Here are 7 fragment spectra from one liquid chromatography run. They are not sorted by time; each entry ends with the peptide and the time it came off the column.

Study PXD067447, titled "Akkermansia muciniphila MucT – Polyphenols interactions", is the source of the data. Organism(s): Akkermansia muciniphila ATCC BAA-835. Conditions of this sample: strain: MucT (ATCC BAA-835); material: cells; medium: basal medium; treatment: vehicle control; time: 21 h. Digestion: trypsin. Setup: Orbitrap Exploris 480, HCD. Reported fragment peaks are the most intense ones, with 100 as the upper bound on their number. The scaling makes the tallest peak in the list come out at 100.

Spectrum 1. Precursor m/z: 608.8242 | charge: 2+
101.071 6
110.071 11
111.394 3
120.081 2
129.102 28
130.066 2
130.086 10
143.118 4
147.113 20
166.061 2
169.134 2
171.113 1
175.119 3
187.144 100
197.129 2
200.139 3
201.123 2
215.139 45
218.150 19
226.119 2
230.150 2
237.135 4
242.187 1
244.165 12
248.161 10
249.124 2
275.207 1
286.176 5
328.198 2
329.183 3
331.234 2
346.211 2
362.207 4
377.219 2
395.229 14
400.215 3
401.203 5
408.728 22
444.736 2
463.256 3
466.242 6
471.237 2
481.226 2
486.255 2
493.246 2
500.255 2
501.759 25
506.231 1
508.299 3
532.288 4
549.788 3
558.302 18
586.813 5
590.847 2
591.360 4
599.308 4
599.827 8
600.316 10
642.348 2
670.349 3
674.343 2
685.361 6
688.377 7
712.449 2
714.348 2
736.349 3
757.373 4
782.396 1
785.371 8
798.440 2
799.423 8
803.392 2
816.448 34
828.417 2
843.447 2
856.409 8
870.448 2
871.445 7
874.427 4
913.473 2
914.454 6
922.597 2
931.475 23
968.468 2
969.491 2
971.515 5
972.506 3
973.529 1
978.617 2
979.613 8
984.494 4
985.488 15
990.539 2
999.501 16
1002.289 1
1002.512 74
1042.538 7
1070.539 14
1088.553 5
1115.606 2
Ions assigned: 187.144 a2; 1002.512 y8; 215.139 b2; 816.448 y6; 129.102 y1-H2O; 501.759 y8++; 931.475 y7; 408.728 y6++; 147.113 y1; 218.150 y2; 558.302 y9++; 999.501 b8; 985.488 y8-NH3; 1070.539 b9; 600.316 precursor-NH3++; 130.086 y1-NH3; 799.423 y6-NH3; 871.445 b7; 1042.538 a9; 685.361 b6; 466.242 y7++; 914.454 y7-NH3; 101.071 imm. Q; 286.176 b3; 401.203 b4; 532.288 y4; 984.494 y8-H2O; 599.308 int QRWQ; 200.139 y2-H2O; 400.215 y6-NH3++; 329.183 y3-NH3; 549.788 y9-NH3++; 493.246 y8-NH3++; 913.473 y7-H2O; 346.211 y3; 1115.606 y9; 500.255 b8++; 843.447 a7; 328.198 y3-H2O; 201.123 y2-NH3; 197.129 b2-H2O
Ranking:
* TLADQRWQAK (confidence 99%)
RT: 14.5 min

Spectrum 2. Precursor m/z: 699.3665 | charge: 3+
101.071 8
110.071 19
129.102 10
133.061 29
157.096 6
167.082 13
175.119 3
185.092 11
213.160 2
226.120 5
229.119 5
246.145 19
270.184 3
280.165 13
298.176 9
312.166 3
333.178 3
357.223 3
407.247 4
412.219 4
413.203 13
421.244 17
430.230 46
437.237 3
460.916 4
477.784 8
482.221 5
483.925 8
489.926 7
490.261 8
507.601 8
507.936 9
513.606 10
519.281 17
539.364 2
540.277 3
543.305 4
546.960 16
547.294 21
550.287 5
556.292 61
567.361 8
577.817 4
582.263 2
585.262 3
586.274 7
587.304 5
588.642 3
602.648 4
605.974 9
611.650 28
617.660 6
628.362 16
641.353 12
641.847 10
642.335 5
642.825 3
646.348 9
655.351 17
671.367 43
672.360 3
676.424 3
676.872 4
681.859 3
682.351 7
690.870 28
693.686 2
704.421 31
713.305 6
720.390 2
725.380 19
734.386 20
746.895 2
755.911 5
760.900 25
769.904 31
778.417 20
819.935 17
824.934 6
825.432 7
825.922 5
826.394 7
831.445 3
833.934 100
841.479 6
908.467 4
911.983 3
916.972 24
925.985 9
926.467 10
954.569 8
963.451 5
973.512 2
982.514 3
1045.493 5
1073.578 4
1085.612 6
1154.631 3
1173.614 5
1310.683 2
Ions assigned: 833.934 b15++; 430.230 y4; 704.421 b6; 769.904 b14++; 133.061 y1; 690.870 b12++; 760.900 b14-H2O++; 916.972 b17-H2O++; 734.386 b13++; 725.380 b13-H2O++; 246.145 y2; 110.071 imm. H; 421.244 b7++; 655.351 b11++; 167.082 int SP-H2O; 413.203 y4-NH3; 280.165 int LSP-H2O; 185.092 int SP; 925.985 b17++; 298.176 int LSP; 646.348 b11-H2O++; 101.071 imm. Q; 954.569 b8; 477.784 b8++; 567.361 b5; 825.432 b15-H2O++ 13C; 682.351 b12-NH3++; 841.479 b7; 1085.612 b9; 824.934 b15-H2O++; 157.096 int SP-CO; 229.119 y2-NH3; 226.120 int QP; 543.305 b9++; 577.817 b10-H2O++; 412.219 y4-H2O; 333.178 y3; 357.223 b3; 676.424 a6; 1154.631 b10-H2O; 540.277 y5-H2O; 982.514 b18++; 681.859 b12-H2O++; 973.512 b18-H2O++; 539.364 a5; 693.686 precursor-NH3+++
Ranking:
* RLSPLHHIMSHASAQPSLN (confidence 99%)
RT: 18.2 min

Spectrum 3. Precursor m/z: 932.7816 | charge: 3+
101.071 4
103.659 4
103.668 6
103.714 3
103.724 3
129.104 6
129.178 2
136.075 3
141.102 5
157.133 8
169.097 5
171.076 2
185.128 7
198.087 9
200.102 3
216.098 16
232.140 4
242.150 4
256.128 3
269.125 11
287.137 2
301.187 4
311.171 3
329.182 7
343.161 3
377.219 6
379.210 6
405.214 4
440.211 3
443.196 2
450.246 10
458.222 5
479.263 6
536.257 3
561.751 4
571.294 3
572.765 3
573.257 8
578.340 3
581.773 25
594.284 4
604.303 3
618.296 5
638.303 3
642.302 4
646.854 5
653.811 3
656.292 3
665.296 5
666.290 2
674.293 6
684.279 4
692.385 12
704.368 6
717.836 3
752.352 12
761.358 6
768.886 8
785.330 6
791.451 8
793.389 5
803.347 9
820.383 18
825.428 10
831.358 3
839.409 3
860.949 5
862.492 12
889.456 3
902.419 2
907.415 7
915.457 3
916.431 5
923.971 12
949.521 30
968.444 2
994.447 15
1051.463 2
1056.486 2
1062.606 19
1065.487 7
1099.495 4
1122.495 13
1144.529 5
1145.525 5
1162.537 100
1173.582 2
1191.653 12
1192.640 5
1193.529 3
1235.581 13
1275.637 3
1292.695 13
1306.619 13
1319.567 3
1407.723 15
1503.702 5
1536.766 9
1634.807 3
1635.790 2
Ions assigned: 1162.537 y11; 581.773 y11++; 820.383 y7; 994.447 y9; 1235.581 b11; 1122.495 b10; 1306.619 b12; 752.352 b14-H2O++; 269.125 int AQS-H2O; 157.133 a2; 573.257 y11-NH3++; 185.128 b2; 1065.487 y10; 907.415 y8; 761.358 b14++; 479.263 y4; 129.104 y1-H2O; 377.219 a4; 1503.702 b14-H2O; 665.296 b6; 618.296 b11++; 169.097 int PA; 793.389 b7; 141.102 int PA-CO; 1145.525 y11-H2O 13C; 1144.529 y11-H2O; 242.150 b3; 405.214 b4; 101.071 imm. Q; 594.284 y5; 561.751 b10++; 717.836 b13++; 653.811 b12++; 200.102 int AQ; 343.161 int PASS; 572.765 y11-H2O++; 136.075 imm. Y; 440.211 int PASSP; 536.257 b5; 256.128 int PAS; 443.196 int PCEI; 287.137 int AQS
Ranking:
* ALGYMEKPCEIAQSIPASSPEDFNAK (confidence 99%)
Likely also present: SGALEDTELSAVNKAFGR [z=2] - 216.098 b3; 232.140 y2; 329.182 b4; 379.210 y3; 450.246 y4; 458.222 b5; 578.340 y5; 692.385 y6; 791.451 y7; 803.347 b8; 862.492 y8; 916.431 b9; 949.521 y9; 1062.606 y10; 1191.653 y11; 1292.695 y12; 1407.723 y13; 1536.766 y14
RT: 32.6 min

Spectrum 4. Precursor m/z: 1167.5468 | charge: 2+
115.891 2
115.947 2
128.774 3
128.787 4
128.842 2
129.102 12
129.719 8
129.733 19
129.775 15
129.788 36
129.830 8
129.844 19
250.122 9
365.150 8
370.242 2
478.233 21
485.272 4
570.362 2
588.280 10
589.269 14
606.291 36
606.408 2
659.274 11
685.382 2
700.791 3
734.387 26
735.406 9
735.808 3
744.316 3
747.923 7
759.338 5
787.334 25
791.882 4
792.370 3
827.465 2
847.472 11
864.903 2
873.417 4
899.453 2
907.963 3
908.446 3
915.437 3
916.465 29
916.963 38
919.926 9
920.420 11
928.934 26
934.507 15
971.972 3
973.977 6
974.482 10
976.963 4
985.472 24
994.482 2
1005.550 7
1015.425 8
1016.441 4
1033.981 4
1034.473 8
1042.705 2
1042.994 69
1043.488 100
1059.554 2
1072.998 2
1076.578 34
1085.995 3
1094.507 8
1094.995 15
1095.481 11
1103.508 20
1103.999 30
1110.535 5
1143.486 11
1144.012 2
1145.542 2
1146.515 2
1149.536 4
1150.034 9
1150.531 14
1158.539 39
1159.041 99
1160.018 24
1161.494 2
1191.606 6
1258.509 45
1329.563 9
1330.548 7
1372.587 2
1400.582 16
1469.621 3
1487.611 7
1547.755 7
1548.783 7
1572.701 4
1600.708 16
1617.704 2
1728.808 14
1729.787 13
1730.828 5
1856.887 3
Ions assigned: 1043.488 b20++ 13C; 1159.041 precursor-NH3++; 1042.994 b20++; 1258.509 b12; 1158.539 precursor-H2O++; 916.963 y16++ 13C; 606.291 y5; 1076.578 y10; 916.465 y16++; 734.387 y6; 928.934 b18++; 787.334 b8; 985.472 b19++; 478.233 y4; 1400.582 b14; 1600.708 b16; 934.507 y8; 589.269 y5-NH3; 1728.808 b17; 129.102 y1-H2O; 920.420 b18-NH3++; 1143.486 b11; 847.472 y7; 659.274 b7; 588.280 y5-H2O; 974.482 y17++ 13C; 919.926 b18-H2O++; 1329.563 b13; 250.122 y2; 1015.425 b10; 365.150 y3; 1094.507 b21++; 1034.473 b20-NH3++; 1487.611 b15; 1005.550 y9; 1547.755 y14; 973.977 y17++; 1191.606 y11; 1110.535 y20++; 759.338 a8; 1033.981 b20-H2O++; 485.272 int KQLD; 1572.701 a16; 976.963 b19-NH3++; 700.791 b14++; 907.963 y16-NH3++; 1085.995 b21-NH3++; 744.316 b15++; 735.808 b15-NH3++; 1469.621 b15-H2O; 1372.587 a14; 370.242 int LKQ; 1059.554 y10-NH3; 864.903 b17++; 1072.998 y19-H2O++
Ranking:
* GGGSEDRQPMQDAASLKQLDCK (confidence 99%)
RT: 21.8 min

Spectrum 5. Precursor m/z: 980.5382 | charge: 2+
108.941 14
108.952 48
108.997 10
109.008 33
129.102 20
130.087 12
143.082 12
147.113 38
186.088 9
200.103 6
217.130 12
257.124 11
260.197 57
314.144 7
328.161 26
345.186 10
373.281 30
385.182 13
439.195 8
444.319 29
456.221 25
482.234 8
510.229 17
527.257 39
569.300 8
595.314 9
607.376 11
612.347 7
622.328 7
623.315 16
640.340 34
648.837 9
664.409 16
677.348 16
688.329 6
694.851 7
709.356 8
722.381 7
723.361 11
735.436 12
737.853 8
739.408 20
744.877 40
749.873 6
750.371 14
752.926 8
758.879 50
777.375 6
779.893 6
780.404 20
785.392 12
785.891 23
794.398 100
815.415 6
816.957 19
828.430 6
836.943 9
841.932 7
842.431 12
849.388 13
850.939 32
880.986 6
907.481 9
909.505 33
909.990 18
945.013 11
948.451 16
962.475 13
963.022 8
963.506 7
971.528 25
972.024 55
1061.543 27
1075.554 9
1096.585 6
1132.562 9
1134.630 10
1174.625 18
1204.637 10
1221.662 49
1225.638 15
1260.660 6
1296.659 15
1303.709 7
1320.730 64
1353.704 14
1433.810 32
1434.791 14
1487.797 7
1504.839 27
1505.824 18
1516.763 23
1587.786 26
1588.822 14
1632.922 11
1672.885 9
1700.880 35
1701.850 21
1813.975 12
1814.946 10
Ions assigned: 794.398 b16++; 1320.730 y12; 260.197 y2; 972.024 precursor-NH3++; 758.879 b15++; 1221.662 y11; 527.257 b6; 147.113 y1; 1700.880 b17; 640.340 b7; 909.505 y17++; 1433.810 y13; 850.939 b17++; 373.281 y3; 444.319 y4; 1504.839 y14; 328.161 b4; 1587.786 b16; 971.528 precursor-H2O++; 456.221 b5; 785.891 b16-NH3++; 1516.763 b15; 129.102 y1-H2O; 739.408 b8; 816.957 y15++; 510.229 b6-NH3; 664.409 y6; 623.315 b7-NH3; 677.348 b14++; 1296.659 b13; 1225.638 b12; 1353.704 b14; 750.371 b15-NH3++; 385.182 int AGQQ; 130.087 y1-NH3; 785.392 b16-H2O++; 143.082 b2; 735.436 y7; 1813.975 b18; 842.431 b17-NH3++; 1632.922 y15; 945.013 y18++; 607.376 y5; 257.124 int QQ; 1134.630 y10; 1204.637 y11-NH3; 907.481 b18++; 648.837 b13++; 1672.885 a17; 186.088 int GQ; 439.195 b5-NH3; 752.926 y14++; 841.932 b17-H2O++; 722.381 b8-NH3; 1303.709 y12-NH3; 612.347 a7; 314.144 int GQQ; 622.328 b7-H2O; 1096.585 b11; 880.986 y16++; 200.103 b3; 749.873 b15-H2O++
Ranking:
* AAGQQAIVSNREAGYALIK (confidence 99%)
RT: 24.1 min

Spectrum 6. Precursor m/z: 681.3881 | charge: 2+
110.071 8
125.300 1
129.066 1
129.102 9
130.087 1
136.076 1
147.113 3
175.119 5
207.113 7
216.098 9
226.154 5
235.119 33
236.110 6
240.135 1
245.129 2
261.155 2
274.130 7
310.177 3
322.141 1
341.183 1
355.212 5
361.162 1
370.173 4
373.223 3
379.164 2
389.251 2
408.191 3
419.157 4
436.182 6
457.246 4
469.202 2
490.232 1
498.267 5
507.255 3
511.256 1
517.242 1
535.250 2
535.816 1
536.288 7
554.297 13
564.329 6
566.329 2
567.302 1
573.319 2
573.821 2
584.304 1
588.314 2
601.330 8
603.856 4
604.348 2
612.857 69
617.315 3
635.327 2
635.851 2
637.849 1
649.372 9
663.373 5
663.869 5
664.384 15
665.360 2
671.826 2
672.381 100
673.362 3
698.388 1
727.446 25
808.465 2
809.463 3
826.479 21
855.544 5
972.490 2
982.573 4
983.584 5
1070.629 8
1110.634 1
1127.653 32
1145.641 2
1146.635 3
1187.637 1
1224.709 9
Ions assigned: 672.381 precursor-H2O++; 612.857 y12++; 235.119 b2; 1127.653 y11; 727.446 y7; 216.098 int SQ; 1224.709 y12; 1070.629 y10; 110.071 imm. H; 274.130 b3-H2O; 564.329 y11++; 226.154 int KP; 498.267 int PGSQK; 175.119 y1; 855.544 y8; 370.173 int PGSQ; 603.856 y12-H2O++; 617.315 b6-H2O; 604.348 y12-NH3++; 635.327 b6; 341.183 int PVSG; 535.816 y10++; 1110.634 y11-NH3; 361.162 b4-H2O; 1187.637 b12
Ranking:
* HPGSQKPVSGVIR (confidence 99%)
RT: 9.2 min

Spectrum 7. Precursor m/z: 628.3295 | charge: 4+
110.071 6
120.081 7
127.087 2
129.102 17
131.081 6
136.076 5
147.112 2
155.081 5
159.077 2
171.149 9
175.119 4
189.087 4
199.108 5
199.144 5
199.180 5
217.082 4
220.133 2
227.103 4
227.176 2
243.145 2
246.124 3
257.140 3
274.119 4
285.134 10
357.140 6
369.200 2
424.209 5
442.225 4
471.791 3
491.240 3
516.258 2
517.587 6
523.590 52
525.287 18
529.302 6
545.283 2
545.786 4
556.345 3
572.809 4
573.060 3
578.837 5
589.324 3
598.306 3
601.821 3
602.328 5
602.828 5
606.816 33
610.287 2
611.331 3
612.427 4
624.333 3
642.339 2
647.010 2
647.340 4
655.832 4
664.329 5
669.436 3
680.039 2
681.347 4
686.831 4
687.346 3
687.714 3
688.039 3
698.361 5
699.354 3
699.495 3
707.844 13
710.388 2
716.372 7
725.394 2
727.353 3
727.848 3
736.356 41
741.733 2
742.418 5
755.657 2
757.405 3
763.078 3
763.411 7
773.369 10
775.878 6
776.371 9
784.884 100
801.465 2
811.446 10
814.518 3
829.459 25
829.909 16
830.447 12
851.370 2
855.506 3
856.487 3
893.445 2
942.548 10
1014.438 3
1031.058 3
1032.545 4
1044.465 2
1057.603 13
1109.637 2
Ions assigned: 784.884 y14++; 523.590 y14+++; 736.356 y13++; 606.816 y10++; 829.459 b7; 525.287 y9++; 707.844 y12++; 942.548 b8; 811.446 b7-H2O; 776.371 y14-NH3++; 716.372 b6; 775.878 y14-H2O++; 357.140 int PGSD; 110.071 imm. H; 698.361 b6-H2O; 199.180 int LI-CO; 155.081 int PG; 664.329 y11++; 136.076 imm. Y; 175.119 y1; 274.119 b2; 727.848 y13-NH3++; 611.331 b5-H2O; 491.240 y13+++; 727.353 y13-H2O++; 246.124 a2; 598.306 y10-NH3++; 369.200 y3; 516.258 b4; 801.465 a7; 227.176 int LI; 127.087 int PG-CO; 243.145 int NK
Ranking:
* SWNKLSLIPGSDYPQIADRHGR (confidence 99%)
RT: 28.7 min